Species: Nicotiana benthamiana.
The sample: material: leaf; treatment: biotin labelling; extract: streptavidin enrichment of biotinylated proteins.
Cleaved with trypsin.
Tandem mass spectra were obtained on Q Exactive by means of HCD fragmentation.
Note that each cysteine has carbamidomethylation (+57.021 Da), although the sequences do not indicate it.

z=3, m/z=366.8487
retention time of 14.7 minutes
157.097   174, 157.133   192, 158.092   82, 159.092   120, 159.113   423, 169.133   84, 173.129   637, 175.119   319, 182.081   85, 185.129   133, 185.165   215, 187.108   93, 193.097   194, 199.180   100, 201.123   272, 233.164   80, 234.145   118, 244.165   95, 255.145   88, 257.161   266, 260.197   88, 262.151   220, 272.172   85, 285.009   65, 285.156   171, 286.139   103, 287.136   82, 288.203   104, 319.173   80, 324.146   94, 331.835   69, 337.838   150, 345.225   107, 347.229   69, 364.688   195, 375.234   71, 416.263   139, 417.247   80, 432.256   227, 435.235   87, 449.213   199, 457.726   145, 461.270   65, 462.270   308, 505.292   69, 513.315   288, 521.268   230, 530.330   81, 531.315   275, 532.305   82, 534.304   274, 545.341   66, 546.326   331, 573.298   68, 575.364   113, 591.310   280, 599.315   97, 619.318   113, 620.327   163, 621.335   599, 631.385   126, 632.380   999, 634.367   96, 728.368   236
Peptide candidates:
1. SPWHESISR: 99%
Mods: none
Chemical formula: C48H71N15O15
Calculated monoisotopic mass: 1097.5254 Da
Share of listed intensity explained: 23%
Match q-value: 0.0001
Observed mass: 1097.524 Da
Order not fixed by the main ion series: none
Peak annotations:
mz,ion
157.10,a2
158.09,y1-NH3
159.09,imm. W
175.12,y1
262.15,y2
337.84,y8^3+
364.69,y6^2+
375.23,y3
449.21,y7-NH3^2+
457.73,y7^2+
462.27,y4
573.30,y5-H2O
591.31,y5
728.37,y6